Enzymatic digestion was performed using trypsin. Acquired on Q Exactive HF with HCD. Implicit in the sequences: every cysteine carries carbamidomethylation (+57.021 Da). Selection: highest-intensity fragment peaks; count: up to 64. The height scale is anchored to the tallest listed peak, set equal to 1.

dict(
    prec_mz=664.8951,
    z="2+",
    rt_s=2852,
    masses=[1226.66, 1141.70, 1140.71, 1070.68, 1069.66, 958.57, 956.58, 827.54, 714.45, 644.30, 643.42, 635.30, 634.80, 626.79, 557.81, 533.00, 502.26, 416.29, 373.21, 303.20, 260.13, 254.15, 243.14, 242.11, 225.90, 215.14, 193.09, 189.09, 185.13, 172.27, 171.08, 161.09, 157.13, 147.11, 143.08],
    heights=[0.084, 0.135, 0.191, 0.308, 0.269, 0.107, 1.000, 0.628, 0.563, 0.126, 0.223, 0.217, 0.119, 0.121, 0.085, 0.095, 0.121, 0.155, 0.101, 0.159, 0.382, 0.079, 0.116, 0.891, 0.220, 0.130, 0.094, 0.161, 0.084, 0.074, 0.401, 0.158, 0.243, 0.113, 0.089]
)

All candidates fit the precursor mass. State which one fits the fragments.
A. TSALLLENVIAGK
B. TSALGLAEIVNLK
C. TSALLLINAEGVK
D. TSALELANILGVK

D, sequence TSALELANILGVK. Looking at matched b and y ions, we get 7 for A, 7 for B, 8 for C and 12 for D.

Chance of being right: 0.99
Annotation:
| m/z | ion |
|---|---|
| 147.11 | y1+ |
| 157.13 | int(AL-CO) |
| 161.09 | a2+ |
| 171.08 | b2-H2O+ |
| 185.13 | int(AL) |
| 189.09 | b2+ |
| 215.14 | int(LE-CO) |
| 242.11 | b3-H2O+ |
| 243.14 | int(LE) |
| 260.13 | b3+ |
| 303.20 | y3+ |
| 373.21 | b4+ |
| 416.29 | y4+ |
| 643.42 | y6+ |
| 714.45 | y7+ |
| 827.54 | y8+ |
| 956.58 | y9+ |
| 1069.66 | y10+ |
| 1140.71 | y11+ |